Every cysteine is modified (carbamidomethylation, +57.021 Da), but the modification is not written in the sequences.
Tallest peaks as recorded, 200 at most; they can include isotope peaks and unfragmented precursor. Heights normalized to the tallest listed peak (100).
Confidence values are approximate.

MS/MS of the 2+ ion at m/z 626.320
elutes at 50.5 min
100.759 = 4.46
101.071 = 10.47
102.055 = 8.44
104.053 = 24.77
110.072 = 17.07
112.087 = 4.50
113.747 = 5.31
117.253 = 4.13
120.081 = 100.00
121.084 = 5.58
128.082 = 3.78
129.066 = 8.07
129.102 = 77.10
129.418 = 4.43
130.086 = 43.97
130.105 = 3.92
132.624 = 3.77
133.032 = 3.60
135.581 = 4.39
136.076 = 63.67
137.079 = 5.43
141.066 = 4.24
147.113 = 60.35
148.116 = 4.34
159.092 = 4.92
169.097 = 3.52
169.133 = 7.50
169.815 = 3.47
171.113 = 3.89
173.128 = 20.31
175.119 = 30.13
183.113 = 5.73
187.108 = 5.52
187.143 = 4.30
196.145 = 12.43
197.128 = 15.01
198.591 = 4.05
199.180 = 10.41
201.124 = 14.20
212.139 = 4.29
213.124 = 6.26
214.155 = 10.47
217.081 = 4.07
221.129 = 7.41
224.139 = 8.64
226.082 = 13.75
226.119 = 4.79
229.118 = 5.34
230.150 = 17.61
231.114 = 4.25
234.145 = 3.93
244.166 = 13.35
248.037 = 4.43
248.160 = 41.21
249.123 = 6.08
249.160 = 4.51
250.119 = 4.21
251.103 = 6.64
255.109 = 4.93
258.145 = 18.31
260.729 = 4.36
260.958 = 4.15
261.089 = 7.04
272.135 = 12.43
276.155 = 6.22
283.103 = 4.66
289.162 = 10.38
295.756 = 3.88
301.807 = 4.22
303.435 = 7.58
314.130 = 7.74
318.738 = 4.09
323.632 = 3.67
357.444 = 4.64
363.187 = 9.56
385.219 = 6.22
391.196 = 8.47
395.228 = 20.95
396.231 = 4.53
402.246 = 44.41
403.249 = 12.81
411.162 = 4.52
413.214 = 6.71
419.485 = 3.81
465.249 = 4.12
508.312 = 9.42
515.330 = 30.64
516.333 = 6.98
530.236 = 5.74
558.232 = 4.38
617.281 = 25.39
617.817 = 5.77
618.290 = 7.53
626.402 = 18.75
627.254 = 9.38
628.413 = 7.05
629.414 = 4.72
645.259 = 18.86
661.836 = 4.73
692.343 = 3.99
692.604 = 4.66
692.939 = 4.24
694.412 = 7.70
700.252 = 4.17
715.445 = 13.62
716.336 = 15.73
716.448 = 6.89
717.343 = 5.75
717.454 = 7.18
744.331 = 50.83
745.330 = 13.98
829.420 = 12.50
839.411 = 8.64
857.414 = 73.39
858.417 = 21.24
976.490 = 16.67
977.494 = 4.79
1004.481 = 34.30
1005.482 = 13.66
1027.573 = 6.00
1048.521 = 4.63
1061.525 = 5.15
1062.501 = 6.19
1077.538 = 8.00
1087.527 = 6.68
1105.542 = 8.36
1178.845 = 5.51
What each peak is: 147.11 y1, 248.16 y2, 395.23 y3, 508.31 y4, 694.41 y6, 226.08 b2, 283.10 b3, 411.16 b4, 558.23 b5, 645.26 b6, 744.33 b7, 857.41 b8, 1004.48 b9, 129.10 y1-H2O, 130.09 y1-NH3, 230.15 y2-H2O, 839.41 b8-H2O, 1087.53 b10-H2O, 101.07 a1, 255.11 a3, 530.24 a5, 716.34 a7, 829.42 a8, 976.49 a9, 169.10 internal-SV-H2O, 187.11 internal-SV, 221.13 internal-FT-CO, 231.11 internal-FT-H2O, 249.12 internal-FT, 120.08 Imm-F, 121.08 Imm-F isotope, 130.11 y1-H2O isotope, 148.12 y1 isotope, 396.23 y3 isotope, 717.34 a7 isotope, 745.33 b7 isotope, 858.42 b8 isotope, 977.49 a9 isotope, 1005.48 b9 isotope
Peptide candidates:
* QD[Dehydrated]GQFSVLFTK: 85%
* something else: 15%
Modifications: dehydration on D2; Molecular formula: C58H86N14O17; Explained intensity: 49%; Bond coverage: 9 of 10; Source protein: Alpha-2-HS-glycoprotein (AHSG, P12763); Position in protein: 121-131; Stretches of unproven order: Q1-D2

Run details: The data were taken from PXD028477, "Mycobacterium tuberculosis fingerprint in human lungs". Species in the dataset: Homo sapiens and Mycobacterium tuberculosis H37Rv. The sample: material: exhaled breath condensate; extract: total protein, trypsin digest. Protease used: trypsin. These spectra were measured on Q Exactive HF-X.